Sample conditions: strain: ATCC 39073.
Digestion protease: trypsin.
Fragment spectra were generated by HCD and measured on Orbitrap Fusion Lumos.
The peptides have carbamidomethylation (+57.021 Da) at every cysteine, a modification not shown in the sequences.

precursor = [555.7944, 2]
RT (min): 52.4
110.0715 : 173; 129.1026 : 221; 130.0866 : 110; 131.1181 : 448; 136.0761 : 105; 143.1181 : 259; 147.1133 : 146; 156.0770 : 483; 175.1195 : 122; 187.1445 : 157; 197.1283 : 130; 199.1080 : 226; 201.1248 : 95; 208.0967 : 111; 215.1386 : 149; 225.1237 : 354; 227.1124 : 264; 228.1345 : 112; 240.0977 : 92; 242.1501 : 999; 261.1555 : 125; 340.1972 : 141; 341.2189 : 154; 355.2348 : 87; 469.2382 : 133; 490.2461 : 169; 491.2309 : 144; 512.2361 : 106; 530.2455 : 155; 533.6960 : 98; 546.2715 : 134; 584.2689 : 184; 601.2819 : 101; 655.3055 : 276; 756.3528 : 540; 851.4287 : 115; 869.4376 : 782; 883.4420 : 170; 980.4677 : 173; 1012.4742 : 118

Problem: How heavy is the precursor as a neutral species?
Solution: From (m/z − 1.00728) × 2 we get 1109.574 Da.

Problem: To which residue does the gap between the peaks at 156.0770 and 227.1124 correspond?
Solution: The gap equals 71.0354 and corresponds to alanine (A), which has a residue mass of 71.0371.

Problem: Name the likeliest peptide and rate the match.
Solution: LQLTADELAH (prob. 99%)

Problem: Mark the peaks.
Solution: 242.15 = b2 | 869.44 = y8 | 756.35 = y7 | 156.08 = y1 | 225.12 = b2-NH3 | 655.31 = y6 | 227.11 = y2 | 584.27 = y5 | 980.47 = y9-NH3 | 110.07 = imm H | 490.25 = y9-H2O²⁺ | 187.14 = LT-CO internal | 215.14 = LT internal | 340.20 = y3 | 469.24 = y4 | 197.13 = LT-H2O internal | 851.43 = y8-H2O | 355.23 = b3